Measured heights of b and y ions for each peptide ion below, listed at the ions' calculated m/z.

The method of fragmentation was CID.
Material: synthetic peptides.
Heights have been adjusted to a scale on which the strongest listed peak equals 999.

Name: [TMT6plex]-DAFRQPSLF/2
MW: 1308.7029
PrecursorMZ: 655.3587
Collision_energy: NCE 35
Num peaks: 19
279.17 80 y2
345.20 400 b1
360.21 260 b4++
366.20 20 y3
416.23 190 b2
424.23 240 b5++
463.26 150 y4
472.76 90 b6++
516.28 509 b7++
563.30 310 b3
572.82 999 b8++
591.31 270 y5
719.40 230 b4
747.41 60 y6
847.46 140 b5
894.48 160 y7
965.52 629 y8
1031.55 50 b7
1144.63 40 b8

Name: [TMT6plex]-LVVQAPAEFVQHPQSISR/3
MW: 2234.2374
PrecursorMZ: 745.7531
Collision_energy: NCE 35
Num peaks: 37
262.15 10 y2
343.25 70 b1
344.19 30 y6++
375.24 20 y3
412.72 70 y7++
442.32 110 b2
462.27 50 y4
476.75 20 y8++
526.29 40 y9++
541.39 130 b3
590.33 30 y5
599.82 120 y10++
664.34 20 y11++
669.45 509 b4
687.38 999 y6
699.86 10 y12++
774.94 210 b12++
783.90 50 y14++
823.47 20 b13++
824.44 410 y7
847.93 20 y15++
887.50 60 b14++
897.47 50 y16++
908.58 60 b7
931.01 20 b15++
947.00 60 y17++
952.50 290 y8
987.55 40 b16++
1031.07 50 b17++
1037.62 270 b8
1051.56 110 y9
1184.69 90 b9
1198.63 50 y10
1283.76 80 b10
1327.68 20 y11
1411.81 120 b11
1495.77 20 y13

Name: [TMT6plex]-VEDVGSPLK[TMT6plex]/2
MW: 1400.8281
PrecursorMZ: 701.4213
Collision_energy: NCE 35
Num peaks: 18
329.24 140 b1
376.28 280 y1
458.28 210 b2
472.78 40 y7++
489.36 40 y2
537.31 20 y8++
573.31 999 b3
586.41 390 y3
672.38 250 b4
673.44 380 y4
729.40 90 b5
730.47 380 y5
816.43 190 b6
829.53 460 y6
913.48 20 b7
944.56 80 y7
1026.57 50 b8
1073.60 60 y8

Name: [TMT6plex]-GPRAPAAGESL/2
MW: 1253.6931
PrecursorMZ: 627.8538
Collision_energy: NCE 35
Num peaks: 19
219.13 50 y2
287.19 30 b1
390.24 50 b6++
425.76 90 b7++
454.27 70 b8++
476.24 10 y5
518.79 999 b9++
540.35 90 b3
547.27 40 y6
562.31 549 b10++
611.38 50 b4
644.33 60 y7
715.36 30 y8
779.47 50 b6
850.51 80 b7
907.53 50 b8
968.52 60 y10
1036.57 130 b9
1123.61 20 b10